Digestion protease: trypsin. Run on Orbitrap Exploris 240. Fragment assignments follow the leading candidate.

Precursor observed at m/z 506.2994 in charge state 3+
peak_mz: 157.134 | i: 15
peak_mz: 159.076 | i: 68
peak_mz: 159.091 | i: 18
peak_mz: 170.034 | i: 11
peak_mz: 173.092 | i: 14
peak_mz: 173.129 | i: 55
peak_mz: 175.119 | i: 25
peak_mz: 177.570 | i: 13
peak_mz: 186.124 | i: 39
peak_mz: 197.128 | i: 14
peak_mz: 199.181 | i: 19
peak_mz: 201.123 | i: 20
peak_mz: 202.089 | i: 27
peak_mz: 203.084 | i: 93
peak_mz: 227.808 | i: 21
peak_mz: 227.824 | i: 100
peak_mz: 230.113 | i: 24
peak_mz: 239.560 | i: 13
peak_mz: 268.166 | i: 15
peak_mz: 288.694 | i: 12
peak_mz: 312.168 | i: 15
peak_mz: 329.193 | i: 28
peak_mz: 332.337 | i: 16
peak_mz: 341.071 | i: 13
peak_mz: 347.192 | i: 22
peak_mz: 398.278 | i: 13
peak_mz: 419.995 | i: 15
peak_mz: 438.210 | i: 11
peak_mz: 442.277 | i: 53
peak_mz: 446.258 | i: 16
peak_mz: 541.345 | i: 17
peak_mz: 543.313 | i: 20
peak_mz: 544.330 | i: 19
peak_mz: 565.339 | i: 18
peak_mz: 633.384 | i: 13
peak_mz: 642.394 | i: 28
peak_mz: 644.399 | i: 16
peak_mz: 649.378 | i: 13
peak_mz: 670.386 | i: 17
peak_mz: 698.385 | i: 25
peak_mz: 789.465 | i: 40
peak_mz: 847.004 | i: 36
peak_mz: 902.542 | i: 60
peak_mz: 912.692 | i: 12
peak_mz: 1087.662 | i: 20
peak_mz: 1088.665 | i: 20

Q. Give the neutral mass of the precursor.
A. 1515.876 Da, i.e. (m/z − 1.00728) × 3.

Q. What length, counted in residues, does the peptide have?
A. 15 residues.

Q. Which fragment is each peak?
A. y1 +R = 175.119, y3 +GP = 329.193, y4 +L = 442.277, y5 +V = 541.345, y6 +T = 642.394, y7 +F = 789.465, y8 +L = 902.542, y10 +GK = 1087.662, y10++ = 544.330, y12++ +TV = 644.399, b2 +SA = 159.076, b3 +A = 230.113, y3-NH3 = 312.168, LGP internal = 268.166, VGKL internal = 398.278, y10 isotope = 1088.665

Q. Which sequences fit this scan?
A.
1. SAATVGKLFTVLGPR - 99%

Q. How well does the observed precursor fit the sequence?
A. Computed m/z 506.2997, giving -0.6 ppm error.

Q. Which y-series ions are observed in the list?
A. y1, y3, y4, y5, y6, y7, y8, y10 and y12.